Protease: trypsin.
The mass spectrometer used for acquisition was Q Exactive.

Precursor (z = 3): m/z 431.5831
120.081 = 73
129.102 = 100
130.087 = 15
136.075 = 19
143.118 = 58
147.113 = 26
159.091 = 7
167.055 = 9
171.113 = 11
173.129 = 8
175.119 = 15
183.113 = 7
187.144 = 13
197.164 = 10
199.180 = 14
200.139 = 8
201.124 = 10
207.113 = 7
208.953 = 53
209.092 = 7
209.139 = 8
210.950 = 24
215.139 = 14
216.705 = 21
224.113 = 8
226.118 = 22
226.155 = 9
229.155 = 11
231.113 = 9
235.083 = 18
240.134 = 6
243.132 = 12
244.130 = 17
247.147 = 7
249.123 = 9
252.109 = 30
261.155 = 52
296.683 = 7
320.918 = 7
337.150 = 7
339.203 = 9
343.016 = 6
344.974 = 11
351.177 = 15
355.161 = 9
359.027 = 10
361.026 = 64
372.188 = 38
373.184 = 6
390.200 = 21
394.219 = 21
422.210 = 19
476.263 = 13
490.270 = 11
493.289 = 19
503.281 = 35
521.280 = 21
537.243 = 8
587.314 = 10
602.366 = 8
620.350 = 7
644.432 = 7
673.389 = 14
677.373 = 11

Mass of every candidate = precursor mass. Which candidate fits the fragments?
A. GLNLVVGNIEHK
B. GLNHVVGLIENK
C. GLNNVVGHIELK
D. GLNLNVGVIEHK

Answer B: GLNHVVGLIENK.

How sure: almost certain
Fragment annotation: 129.102 (y1-H2O); 130.087 (y1-NH3); 143.118 (a2); 147.113 (y1); 171.113 (b2); 244.130 (y2-NH3); 261.155 (y2); 351.177 (internal NHV); 372.188 (y3-H2O); 390.200 (y3); 394.219 (a4); 422.210 (b4); 493.289 (a5); 503.281 (y4); 521.280 (b5); 620.350 (b6); 673.389 (y6); 677.373 (b7)